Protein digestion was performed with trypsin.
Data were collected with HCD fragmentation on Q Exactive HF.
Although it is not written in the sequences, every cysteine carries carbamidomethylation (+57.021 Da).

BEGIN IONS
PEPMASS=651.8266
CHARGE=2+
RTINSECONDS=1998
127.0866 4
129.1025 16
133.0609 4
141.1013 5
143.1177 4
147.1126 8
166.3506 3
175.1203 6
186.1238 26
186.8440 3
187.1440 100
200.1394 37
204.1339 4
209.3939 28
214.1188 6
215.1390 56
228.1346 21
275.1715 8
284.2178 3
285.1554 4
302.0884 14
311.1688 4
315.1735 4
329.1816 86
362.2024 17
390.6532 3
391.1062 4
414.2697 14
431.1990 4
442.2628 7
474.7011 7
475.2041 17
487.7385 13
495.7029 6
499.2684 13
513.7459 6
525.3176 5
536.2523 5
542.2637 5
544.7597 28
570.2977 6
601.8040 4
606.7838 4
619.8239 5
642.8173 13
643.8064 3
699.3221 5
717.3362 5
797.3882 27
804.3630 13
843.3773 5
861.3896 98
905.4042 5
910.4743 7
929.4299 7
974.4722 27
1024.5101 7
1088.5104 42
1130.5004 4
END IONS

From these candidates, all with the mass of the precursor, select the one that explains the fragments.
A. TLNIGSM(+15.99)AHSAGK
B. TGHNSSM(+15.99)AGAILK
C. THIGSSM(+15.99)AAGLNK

Candidate A. Ion types: b and y; matched: 16 for A, 1 for B and 2 for C.

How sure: 0.99
Ions assigned:
147.1126 y1
204.1339 y2
275.1715 y3
362.2024 y4
570.2977 y6
717.3362 y7
804.3630 y8
861.3896 y9
431.1990 y9²⁺
974.4722 y10
487.7385 y10²⁺
1088.5104 y11
544.7597 y11²⁺
215.1390 b2
329.1816 b3
442.2628 b4
129.1025 y1-H2O
186.1238 y2-H2O
699.3221 y7-H2O
797.3882 y9-CH4SO
843.3773 y9-H2O
910.4743 y10-CH4SO
1024.5101 y11-CH4SO
536.2523 y11-NH3²⁺
311.1688 b3-H2O
187.1440 a2
414.2697 a4
619.8239 parent-CH4SO²⁺
642.8173 parent-H2O²⁺
200.1394 internal LN-CO
228.1346 internal LN
285.1554 internal NIG